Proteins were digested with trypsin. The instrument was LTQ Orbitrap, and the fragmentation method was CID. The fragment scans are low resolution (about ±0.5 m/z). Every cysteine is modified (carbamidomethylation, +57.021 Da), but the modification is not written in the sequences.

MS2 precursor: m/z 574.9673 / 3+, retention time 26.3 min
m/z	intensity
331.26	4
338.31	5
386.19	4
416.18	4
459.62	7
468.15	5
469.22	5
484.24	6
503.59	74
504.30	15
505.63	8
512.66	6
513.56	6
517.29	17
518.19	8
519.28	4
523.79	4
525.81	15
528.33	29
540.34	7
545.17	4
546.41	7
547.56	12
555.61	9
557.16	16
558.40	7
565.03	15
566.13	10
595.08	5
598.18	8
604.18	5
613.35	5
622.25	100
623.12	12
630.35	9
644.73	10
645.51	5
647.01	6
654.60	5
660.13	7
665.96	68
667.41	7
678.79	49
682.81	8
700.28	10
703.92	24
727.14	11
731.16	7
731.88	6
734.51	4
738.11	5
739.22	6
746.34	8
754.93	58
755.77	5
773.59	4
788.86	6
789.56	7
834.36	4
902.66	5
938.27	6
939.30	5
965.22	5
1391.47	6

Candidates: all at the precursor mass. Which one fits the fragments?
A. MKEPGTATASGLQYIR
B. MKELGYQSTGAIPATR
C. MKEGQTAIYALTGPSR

MKEGQTAIYALTGPSR, choice C.

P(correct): 0.99
Fragment ions: {"b6++": 338.31, "y4": 416.18, "y5": 517.29, "b10++": 547.56, "b5-NH3": 557.16, "y6-NH3": 613.35, "y6": 630.35, "b12++": 654.60, "b13++": 682.81, "b7": 746.34}